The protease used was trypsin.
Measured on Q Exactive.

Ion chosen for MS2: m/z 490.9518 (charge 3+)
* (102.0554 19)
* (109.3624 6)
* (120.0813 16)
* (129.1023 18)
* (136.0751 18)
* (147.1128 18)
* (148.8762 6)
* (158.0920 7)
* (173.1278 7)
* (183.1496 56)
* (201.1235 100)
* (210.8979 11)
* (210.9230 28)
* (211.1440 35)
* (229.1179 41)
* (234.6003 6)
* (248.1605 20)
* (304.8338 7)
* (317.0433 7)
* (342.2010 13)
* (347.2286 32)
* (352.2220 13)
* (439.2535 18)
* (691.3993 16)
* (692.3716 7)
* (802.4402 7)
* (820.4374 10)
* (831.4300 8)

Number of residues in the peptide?
14 residues.

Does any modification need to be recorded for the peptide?
Nope.

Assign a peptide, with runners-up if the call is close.
1. DILPIVEGSTVVTK	near certain

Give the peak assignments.
a2 201.1235
int. LP-CO 183.1496
b2 229.1179
int. LP 211.1440
y3 347.2286
y2 248.1605
imm(E) 102.0554
y1 147.1128
b4 439.2535
y1-H2O 129.1023
y7 691.3993
b3 342.2010
y8 820.4374

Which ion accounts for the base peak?
m/z 201.1235, ion a2, the first 2 residues (DI), charge 1+, minus CO.

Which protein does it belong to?
ATP-dependent protease ATPase subunit ClpY (clpY, P39778), residues 304 to 317.

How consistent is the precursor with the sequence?
Error -0.4 ppm vs. calculated m/z 490.9520.